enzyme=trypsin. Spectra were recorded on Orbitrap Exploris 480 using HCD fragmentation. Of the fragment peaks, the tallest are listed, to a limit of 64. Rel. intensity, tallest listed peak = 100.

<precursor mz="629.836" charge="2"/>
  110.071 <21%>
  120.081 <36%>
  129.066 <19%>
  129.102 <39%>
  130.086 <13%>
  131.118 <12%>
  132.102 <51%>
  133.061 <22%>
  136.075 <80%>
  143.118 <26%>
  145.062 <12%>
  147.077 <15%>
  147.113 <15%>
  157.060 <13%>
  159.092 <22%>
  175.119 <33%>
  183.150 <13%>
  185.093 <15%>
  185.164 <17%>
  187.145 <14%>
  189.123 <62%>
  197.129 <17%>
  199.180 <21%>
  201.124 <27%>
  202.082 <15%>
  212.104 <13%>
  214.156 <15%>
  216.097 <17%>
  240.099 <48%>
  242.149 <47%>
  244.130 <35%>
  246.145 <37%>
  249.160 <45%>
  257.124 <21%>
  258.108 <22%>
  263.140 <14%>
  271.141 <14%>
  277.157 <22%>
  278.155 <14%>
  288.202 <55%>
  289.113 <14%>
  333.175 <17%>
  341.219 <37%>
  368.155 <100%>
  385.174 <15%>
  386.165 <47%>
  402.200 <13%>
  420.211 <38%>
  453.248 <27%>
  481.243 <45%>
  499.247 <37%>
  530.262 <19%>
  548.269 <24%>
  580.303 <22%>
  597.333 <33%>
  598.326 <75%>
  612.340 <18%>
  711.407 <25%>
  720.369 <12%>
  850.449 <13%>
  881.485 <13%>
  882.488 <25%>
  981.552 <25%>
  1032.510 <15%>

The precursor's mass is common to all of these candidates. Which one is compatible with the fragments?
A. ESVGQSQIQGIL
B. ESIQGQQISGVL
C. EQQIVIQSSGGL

EQQIVIQSSGGL, option C.

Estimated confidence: secure
Ions assigned:
* 368.155 = b3-18
* 598.326 = b5
* 189.123 = y2
* 132.102 = y1
* 240.099 = b2-18
* 386.165 = b3
* 481.243 = b4-18
* 420.211 = y5
* 341.219 = int(QIV)
* 499.247 = b4
* 246.145 = y3
* 711.407 = b6
* 548.269 = y6
* 580.303 = b5-18
* 258.108 = b2
* 530.262 = y6-18
* 333.175 = y4
* 202.082 = int(SGG)
* 289.113 = int(SSGG)
* 402.200 = y5-18